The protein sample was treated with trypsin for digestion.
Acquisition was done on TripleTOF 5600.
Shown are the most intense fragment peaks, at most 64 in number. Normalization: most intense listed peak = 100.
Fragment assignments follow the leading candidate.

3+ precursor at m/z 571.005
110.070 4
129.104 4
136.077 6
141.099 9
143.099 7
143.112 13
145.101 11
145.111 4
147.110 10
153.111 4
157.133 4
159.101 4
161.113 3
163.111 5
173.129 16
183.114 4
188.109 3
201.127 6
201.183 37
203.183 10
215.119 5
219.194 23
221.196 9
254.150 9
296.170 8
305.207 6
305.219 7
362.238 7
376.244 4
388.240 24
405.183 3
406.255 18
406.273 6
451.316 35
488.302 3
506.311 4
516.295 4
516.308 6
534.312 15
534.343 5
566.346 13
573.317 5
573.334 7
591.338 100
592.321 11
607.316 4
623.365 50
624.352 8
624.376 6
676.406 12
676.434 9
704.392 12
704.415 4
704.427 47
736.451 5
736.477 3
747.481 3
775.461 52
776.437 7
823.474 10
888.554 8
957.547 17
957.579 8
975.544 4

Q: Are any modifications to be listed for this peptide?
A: Yes, list an iTRAQ 8-plex tag on the N-terminus and an iTRAQ 8-plex tag on K11.

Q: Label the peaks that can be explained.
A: b1 at 406.255, y1 at 451.316, b2-H2O at 516.308, b2 at 534.312, y2 at 566.346, b3-H2O at 573.334, b3 at 591.338, y3 at 623.365, b4 at 704.427, y4 at 736.451, b5 at 775.461, y5 at 823.474, b6 at 888.554, b7-H2O at 957.579

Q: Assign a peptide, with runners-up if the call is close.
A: [iTRAQ8plex]-TQGIALSLGDK[iTRAQ8plex] 99%